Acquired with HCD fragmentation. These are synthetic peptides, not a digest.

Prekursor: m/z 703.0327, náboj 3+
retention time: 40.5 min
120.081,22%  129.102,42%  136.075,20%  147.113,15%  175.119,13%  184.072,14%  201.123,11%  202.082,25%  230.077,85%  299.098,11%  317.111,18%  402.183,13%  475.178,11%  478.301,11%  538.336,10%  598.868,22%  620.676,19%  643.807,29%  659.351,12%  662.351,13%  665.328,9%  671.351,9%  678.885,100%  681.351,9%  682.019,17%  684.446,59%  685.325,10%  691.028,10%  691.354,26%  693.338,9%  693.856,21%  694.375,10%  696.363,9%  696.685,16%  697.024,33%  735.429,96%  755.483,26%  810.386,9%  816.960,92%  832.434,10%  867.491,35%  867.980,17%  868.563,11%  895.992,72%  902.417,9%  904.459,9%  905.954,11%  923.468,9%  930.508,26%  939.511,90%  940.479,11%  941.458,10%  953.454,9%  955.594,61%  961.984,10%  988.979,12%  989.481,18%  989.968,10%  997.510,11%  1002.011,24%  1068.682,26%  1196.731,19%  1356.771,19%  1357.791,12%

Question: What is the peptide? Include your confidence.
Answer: {"NDSGTYLC[Carbamidomethyl]GAISLAPKAQIK": "99%"}

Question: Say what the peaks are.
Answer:
y1 +K: 147.113
y6: 684.446
y7 +A: 755.483
y8 +L: 868.563
y9 +S: 955.594
y9++: 478.301
y10 +I: 1068.682
y12 +GA: 1196.731
y12++: 598.868
y13 +C[Carbamidomethyl]: 1356.771
y13++: 678.885
y14++ +L: 735.429
y15++ +Y: 816.960
y16++ +T: 867.491
y17++ +G: 895.992
y18++ +S: 939.511
b2 +ND: 230.077
b3 +S: 317.111
b5 +GT: 475.178
y1-H2O: 129.102
y18-H2O++: 930.508
b3-H2O: 299.098
a2: 202.082
precursor-H2O+++: 697.024
internal IS: 201.123
internal LC[Carbamidomethyl]GA: 402.183
internal PKAQI: 538.336
imm. Y: 136.075

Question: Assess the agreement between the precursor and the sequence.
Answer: Error -0.8 ppm vs. calculated m/z 703.0333.

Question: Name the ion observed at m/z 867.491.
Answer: m/z 867.491 represents y16++, namely the last 16 residues (TYLCGAISLAPKAQIK), charge 2+.

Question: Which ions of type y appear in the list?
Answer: y1, y6, y7, y8, y9, y10, y12, y13, y14, y15, y16, y17 and y18.

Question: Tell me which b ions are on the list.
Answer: b2, b3 and b5.